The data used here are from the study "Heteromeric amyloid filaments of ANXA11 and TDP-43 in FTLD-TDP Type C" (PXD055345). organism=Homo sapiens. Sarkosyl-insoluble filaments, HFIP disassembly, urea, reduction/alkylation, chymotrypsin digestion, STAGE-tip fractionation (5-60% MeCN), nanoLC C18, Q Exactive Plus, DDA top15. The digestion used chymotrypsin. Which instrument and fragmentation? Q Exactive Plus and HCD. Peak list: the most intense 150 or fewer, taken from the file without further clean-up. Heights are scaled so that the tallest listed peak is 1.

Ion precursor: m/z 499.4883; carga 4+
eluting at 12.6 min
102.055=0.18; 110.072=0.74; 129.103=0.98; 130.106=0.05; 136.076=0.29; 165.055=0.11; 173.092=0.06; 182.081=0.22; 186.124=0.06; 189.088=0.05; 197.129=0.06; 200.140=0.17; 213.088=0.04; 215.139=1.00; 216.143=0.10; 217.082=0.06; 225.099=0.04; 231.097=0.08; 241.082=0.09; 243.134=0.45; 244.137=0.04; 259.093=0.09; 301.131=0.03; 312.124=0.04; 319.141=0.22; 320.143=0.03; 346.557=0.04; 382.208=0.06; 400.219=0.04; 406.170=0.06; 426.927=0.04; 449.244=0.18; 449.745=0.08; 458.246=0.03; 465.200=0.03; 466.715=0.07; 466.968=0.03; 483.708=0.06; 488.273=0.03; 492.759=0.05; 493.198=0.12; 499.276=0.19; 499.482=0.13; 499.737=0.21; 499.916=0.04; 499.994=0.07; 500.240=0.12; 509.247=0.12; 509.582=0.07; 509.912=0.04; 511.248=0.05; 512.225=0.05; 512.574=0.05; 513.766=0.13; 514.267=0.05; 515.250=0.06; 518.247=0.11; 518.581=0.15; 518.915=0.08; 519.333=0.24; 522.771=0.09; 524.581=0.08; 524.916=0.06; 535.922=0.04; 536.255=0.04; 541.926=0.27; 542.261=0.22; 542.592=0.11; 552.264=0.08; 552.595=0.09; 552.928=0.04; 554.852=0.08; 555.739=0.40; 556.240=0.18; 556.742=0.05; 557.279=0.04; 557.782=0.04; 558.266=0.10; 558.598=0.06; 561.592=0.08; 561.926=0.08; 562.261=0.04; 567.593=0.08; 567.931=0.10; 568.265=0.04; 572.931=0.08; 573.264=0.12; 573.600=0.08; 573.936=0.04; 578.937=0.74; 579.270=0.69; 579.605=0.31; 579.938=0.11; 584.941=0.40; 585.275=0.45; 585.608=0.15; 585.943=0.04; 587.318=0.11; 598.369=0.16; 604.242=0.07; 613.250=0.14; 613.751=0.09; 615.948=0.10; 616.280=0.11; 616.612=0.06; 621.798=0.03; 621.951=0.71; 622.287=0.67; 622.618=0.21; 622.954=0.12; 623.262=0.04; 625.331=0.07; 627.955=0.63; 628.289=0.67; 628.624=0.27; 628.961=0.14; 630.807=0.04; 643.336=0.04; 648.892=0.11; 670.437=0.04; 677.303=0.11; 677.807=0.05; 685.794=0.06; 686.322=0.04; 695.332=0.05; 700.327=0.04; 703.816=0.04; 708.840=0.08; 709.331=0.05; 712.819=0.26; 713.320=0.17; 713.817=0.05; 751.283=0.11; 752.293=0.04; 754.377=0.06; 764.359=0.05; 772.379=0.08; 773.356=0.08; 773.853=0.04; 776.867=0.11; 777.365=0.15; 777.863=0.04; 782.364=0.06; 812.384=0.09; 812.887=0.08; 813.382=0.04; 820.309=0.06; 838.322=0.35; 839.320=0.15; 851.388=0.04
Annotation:
182.08,y1+
319.14,y2+
406.17,y3+
751.28,y6+
838.32,y7+
483.71,y8++
512.23,y9++
555.74,y10++
613.25,y11++
677.30,y12++
712.82,y13++
776.87,y14++
518.25,y14+++
812.38,y15++
541.93,y15+++
584.94,y16+++
627.96,y17+++
243.13,b2+
301.13,y2-H2O+
604.24,y5-H2O+
820.31,y7-H2O+
703.82,y13-H2O++
215.14,a2+
186.12,int. GK
189.09,int. SE-CO
200.14,int. AK
217.08,int. SE
225.10,int. SH
231.10,int. EE-CO
241.08,int. EE-H2O
259.09,int. EE
400.22,int. EAKA
102.06,immonium E
110.07,immonium H
136.08,immonium Y
216.14,a2+ M+1
244.14,b2+ M+1
320.14,y2+ M+1
518.58,y14+++ M+1
518.92,y14+++ M+2
542.26,y15+++ M+1
542.59,y15+++ M+2
556.24,y10++ M+1
556.74,y10++ M+2
585.28,y16+++ M+1
585.61,y16+++ M+2
585.94,y16+++ M+3
613.75,y11++ M+1
628.29,y17+++ M+1
628.62,y17+++ M+2
628.96,y17+++ M+3
677.81,y12++ M+1
713.32,y13++ M+1
713.82,y13++ M+2
752.29,y6+ M+1
777.37,y14++ M+1
777.86,y14++ M+2
812.89,y15++ M+1
813.38,y15++ M+2
839.32,y7+ M+1
Assignment: LEEAKAKDSGKSEESSHY
Probability correct: 99%
PTMs: none | Calculated monoisotopic mass: 1993.9229 Da | Intensity explained: 51% | Cleavages seen: 15 of 17 | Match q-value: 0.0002 | Protein match: Double-stranded RNA-specific adenosine deaminase (ADAR, P55265) | Position in protein: 570-587 | Protein's organism: Homo sapiens